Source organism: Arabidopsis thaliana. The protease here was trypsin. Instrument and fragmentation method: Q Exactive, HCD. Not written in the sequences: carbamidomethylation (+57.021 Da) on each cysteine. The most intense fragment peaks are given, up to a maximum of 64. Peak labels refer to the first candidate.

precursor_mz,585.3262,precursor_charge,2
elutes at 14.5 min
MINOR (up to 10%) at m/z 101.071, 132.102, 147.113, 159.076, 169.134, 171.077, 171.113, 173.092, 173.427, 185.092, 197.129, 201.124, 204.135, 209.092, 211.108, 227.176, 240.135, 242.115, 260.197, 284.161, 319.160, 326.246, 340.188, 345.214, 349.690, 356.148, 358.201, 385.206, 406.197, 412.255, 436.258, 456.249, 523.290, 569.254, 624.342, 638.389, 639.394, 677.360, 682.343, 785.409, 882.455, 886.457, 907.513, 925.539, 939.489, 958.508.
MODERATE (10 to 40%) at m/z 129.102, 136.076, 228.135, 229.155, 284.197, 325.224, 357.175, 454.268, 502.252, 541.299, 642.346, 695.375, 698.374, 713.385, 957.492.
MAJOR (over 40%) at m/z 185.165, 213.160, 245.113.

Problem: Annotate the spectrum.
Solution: PV-CO internal = 169.134, VA internal = 171.113, AT internal = 173.092, SP internal = 185.092, a2 = 185.165, PV internal = 197.129, b2 = 213.160, y2 = 245.113, SPV internal = 284.161, b3 = 284.197, PVK internal = 325.224, y6(2+) = 349.690, y3-H2O = 356.148, SPVK internal = 412.255, b5-H2O = 454.268, y4 = 502.252, y6 = 698.374, y7 = 785.409, y8 = 886.457, b9 = 925.539, y9-H2O = 939.489, y9 = 957.492

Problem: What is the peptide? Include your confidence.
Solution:
1. IVATSPVKEPE (prob. 99%)

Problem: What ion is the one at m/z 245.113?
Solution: What appears at m/z 245.113 is y2, namely the last 2 residues (PE), charge 1+.

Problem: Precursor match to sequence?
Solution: With a calculated m/z of 585.3243, the error comes to +3.3 ppm.

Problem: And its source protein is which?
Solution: Ribosomal protein L25/Gln-tRNA synthetase, anti-codon-binding domain-containing protein (MUD21.12, Q9FKZ4), residues 235 to 245; number of other genes with the same peptide: 1.

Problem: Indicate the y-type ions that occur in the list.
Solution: y2, y4, y6, y7, y8 and y9.